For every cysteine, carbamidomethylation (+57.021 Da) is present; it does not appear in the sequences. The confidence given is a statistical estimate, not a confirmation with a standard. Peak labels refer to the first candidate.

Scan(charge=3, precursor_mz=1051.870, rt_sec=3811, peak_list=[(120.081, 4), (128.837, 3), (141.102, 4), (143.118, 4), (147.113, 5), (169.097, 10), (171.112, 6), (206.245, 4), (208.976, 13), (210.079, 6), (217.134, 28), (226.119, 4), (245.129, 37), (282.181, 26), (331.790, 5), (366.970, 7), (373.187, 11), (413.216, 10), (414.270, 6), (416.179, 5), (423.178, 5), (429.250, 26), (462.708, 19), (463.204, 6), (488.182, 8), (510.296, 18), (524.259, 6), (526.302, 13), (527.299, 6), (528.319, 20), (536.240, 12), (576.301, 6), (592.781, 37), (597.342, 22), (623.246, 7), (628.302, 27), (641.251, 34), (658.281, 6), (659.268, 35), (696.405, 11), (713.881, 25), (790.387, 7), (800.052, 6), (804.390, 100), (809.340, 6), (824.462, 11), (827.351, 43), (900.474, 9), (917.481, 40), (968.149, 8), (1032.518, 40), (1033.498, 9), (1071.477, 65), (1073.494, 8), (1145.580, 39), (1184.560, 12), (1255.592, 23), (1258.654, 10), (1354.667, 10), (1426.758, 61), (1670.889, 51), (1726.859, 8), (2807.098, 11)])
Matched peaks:
120.081 Imm-F
141.102 int. AP-CO
143.118 int. AV-CO
147.113 y1
169.097 int. AP
171.112 int. AV
217.134 int. PF-CO
226.119 int. QP
245.129 int. PF
282.181 int. PAL
373.187 int. QPF
413.216 int. PAPF
416.179 b5
429.250 int. APFI
488.182 int. PMGSD
510.296 int. PALLD
526.302 int. PAPFI
528.319 int. PFIAV
576.301 y6
597.342 int. PAPFIA
641.251 b8-H2O
659.268 b8
713.881 y14++
804.390 y8
809.340 b10-H2O
827.351 b10
917.481 y9
1032.518 y10
1071.477 b12
1145.580 y11
1184.560 b13
1255.592 b14
1258.654 y12
1354.667 b15
1426.758 y14
1670.889 y16
1726.859 b18
Interpretation: TGGAEDGAPAPFIAVQPFPALLDLPMGSDAVK picked at isotope +1 - 0.85
PTMs: none | Calculated mass: 3151.5900 Da | Intensity explained: 77% | Cleavages seen: 16 of 31 | From protein: RCC1 domain-containing protein 1 (RCCD1, A6NED2) | Residues: 273-304 | Species: Homo sapiens

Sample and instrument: Biological source: Homo sapiens. For digestion, trypsin was used. For these spectra the fragmentation method was HCD.